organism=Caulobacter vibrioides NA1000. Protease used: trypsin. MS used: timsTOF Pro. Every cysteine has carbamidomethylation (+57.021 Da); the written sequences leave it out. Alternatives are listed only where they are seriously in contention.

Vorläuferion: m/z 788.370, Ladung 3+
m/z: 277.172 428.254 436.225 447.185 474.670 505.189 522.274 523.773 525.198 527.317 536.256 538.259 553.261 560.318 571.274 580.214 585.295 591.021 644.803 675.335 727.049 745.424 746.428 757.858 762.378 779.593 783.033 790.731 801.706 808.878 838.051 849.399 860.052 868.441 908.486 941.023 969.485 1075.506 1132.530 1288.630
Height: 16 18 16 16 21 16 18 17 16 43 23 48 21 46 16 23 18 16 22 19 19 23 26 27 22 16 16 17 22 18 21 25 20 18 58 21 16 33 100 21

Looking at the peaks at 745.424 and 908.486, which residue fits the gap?
The gap amounts to 163.062; the matching residue is tyrosine (Y) at residue mass 163.063.

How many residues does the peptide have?
A total of 21 residues.

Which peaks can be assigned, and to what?
b4+: 428.254
b5+: 527.317
y10++: 538.259
y5+: 560.318
b11++: 644.803
y6+: 675.335
b7+: 745.424
b13++: 757.858
y7+: 762.378
y8+: 849.399
b8+: 908.486
y10+: 1075.506
y11+: 1132.530

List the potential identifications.
AKVEVFAYYCGPESSDGLNTR
Probability: 99%

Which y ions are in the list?
y5, y6, y7, y8, y10 and y11.

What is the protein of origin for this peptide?
protein O-GlcNAc transferase (CCNA_01164, A0A0H3C799), residues 279 to 299.

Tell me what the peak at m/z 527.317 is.
m/z 527.317 is identified as b5+, representing the first 5 residues (AKVEV), charge 1+.

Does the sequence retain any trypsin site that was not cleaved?
Total missed: 1 (after K2).